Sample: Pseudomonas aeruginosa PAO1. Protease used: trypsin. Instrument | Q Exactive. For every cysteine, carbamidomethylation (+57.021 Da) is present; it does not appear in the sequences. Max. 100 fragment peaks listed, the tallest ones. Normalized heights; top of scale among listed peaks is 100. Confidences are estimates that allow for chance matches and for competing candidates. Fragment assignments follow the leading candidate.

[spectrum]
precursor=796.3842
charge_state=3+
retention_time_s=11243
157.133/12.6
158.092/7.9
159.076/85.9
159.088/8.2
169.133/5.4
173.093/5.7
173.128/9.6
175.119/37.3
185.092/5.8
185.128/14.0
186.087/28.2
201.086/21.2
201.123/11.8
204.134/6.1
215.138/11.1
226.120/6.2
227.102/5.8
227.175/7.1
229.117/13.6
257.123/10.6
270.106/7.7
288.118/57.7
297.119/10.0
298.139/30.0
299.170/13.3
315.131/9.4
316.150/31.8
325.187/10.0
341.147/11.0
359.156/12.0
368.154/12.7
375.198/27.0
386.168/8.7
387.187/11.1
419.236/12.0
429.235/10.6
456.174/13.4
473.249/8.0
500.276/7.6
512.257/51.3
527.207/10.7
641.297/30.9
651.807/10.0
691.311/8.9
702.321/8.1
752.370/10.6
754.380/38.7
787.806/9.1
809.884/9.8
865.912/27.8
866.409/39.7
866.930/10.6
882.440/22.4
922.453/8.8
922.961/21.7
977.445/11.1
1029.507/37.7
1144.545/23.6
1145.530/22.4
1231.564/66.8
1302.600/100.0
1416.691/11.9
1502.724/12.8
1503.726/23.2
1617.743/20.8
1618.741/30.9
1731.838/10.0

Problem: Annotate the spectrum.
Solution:
- y(1), 175.12
- y(3), 375.20
- y(4), 512.26
- y(5), 641.30
- y(6), 754.38
- y(7), 882.44
- y(8), 1029.51
- y(9), 1144.55
- y(10), 1231.56
- y(11), 1302.60
- y(11)^2+, 651.81
- y(13), 1502.72
- y(14), 1617.74
- y(15)^2+, 865.91
- y(16)^2+, 922.45
- b(2), 159.08
- b(3), 288.12
- b(4), 359.16
- y(1)-NH3, 158.09
- b(3)-H2O, 270.11
- b(4)-H2O, 341.15
- b(5)-NH3, 456.17
- b(6)-NH3, 527.21
- int AL-CO, 157.13
- int AE-CO, 173.09
- int SL-CO, 173.13
- int AL, 185.13
- int AN, 186.09
- int AE, 201.09
- int SL, 201.12
- int LL, 227.18
- int LD, 229.12
- int ANA, 257.12
- int EAN-H2O, 297.12
- int LDS-H2O, 298.14
- int NAL, 299.17
- int EAN, 315.13
- int LDS, 316.15
- int AEAN, 386.17
- int DSLA, 387.19
- int LLDS, 429.24
- y(15)^2+ isotope, 866.41
- y(13) isotope, 1503.73
- y(14) isotope, 1618.74

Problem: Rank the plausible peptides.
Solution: SAEANALLDSLASDFQLEHAER
How sure: 99%
Alternative assignments: nothing close

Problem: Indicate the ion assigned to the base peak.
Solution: The annotation at m/z 1302.600 is y(11), which stands for the last 11 residues (ASDFQLEHAER), charge 1+.